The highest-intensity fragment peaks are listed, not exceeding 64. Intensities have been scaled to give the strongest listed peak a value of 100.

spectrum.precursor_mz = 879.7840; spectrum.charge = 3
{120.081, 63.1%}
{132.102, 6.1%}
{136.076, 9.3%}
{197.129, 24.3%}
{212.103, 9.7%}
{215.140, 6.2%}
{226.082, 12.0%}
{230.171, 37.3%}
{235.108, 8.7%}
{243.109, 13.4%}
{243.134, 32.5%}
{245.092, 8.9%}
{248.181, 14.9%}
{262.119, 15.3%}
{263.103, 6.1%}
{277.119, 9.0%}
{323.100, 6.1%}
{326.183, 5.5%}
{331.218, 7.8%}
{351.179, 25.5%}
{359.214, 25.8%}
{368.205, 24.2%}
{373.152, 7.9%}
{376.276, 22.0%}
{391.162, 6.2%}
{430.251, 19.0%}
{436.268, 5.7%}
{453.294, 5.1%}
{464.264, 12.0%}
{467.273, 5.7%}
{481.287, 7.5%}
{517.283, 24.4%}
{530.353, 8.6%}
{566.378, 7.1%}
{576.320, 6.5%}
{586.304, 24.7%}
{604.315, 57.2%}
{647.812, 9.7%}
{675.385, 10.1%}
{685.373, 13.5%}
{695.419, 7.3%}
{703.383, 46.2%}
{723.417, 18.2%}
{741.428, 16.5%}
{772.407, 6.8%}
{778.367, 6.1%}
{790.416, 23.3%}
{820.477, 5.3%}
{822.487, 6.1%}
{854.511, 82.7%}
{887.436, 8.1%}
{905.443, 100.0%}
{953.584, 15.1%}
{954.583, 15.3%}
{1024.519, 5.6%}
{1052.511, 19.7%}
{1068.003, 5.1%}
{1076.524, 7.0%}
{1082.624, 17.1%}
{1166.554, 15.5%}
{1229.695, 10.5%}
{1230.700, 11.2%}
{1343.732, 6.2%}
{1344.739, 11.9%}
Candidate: [TMT6plex]-EASSVSDFNQNFEVPNRIIEI, near certain, 99%
Modifications: a TMT 6/10/11-plex tag on the N-terminus; Elemental formula: C113[13C]4H182N29[15N]O39; Theoretical neutral mass: 2636.3285 Da; Error: +0.6 ppm; Intensity explained: 79%; Termini: one end was not made by the enzyme; Order not shown by the fragments: P15-E20
Peak labels:
imm. F 120.081
y1 132.102
int VP 197.129
int PN 212.103
tag ion 230.171
int DF-CO 235.108
int NQ 243.109
y2-H2O 243.134
int FN 262.119
int DF 263.103
int FE 277.119
a1 331.218
b1 359.214
int PNR 368.205
int NFE-H2O 373.152
int NFE 391.162
b2 430.251
int VPNR 467.273
int PNRI 481.287
b3 517.283
a4 576.320
b4-H2O 586.304
b4 604.315
a5 675.385
b5-H2O 685.373
b5 703.383
int PNRIIE 723.417
b6-H2O 772.407
b6 790.416
y7 854.511
b7-H2O 887.436
b7 905.443
y8 953.584
y8 isotope 954.583
a8 1024.519
b8 1052.511
y9 1082.624
b9 1166.554
y10 1229.695
y10 isotope 1230.700
y11 1343.732

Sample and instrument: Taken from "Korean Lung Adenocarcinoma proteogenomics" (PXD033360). The specimen is from Homo sapiens. Experimental condition: material: lung tissue; clinical group: never-smoker lung adenocarcinoma without EGFR or ALK alteration; extract: tryptic peptides, high-pH reversed-phase fraction, global proteome; fraction: 3. Protease used: trypsin. Acquisition: HCD on Q Exactive.